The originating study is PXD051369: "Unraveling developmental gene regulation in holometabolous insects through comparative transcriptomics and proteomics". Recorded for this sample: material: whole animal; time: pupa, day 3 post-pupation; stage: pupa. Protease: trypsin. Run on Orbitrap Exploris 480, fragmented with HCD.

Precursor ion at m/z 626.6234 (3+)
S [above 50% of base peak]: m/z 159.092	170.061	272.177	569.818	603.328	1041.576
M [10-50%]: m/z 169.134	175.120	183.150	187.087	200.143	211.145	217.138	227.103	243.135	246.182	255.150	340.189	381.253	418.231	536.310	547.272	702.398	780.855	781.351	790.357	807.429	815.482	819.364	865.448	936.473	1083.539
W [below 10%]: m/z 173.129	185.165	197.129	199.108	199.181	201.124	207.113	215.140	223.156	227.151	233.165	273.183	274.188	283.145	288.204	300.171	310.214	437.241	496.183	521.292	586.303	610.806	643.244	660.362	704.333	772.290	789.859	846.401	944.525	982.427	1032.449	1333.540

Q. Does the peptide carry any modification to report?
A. No reportable modification.

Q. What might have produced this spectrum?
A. WIEDNHFEFLEGDVK
Certainty: good
Other contenders: none found

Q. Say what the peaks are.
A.
* 159.092 = W immonium
* 246.182 = y2
* 272.177 = a2
* 300.171 = b2
* 418.231 = y4
* 496.183 = internal EDNH
* 547.272 = y5
* 610.806 = y10 2+
* 660.362 = y6
* 780.855 = y13-H2O 2+
* 781.351 = y13-NH3 2+
* 789.859 = y13 2+
* 790.357 = y13 2+ 13C
* 807.429 = y7
* 846.401 = y14 2+
* 936.473 = y8
* 1083.539 = y9

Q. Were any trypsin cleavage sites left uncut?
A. None were missed.

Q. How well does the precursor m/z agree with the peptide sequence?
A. By calculation the m/z is 626.6283, which means an error of -7.9 ppm.

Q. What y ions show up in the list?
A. y2, y4, y5, y6, y7, y8, y9, y10, y13 and y14.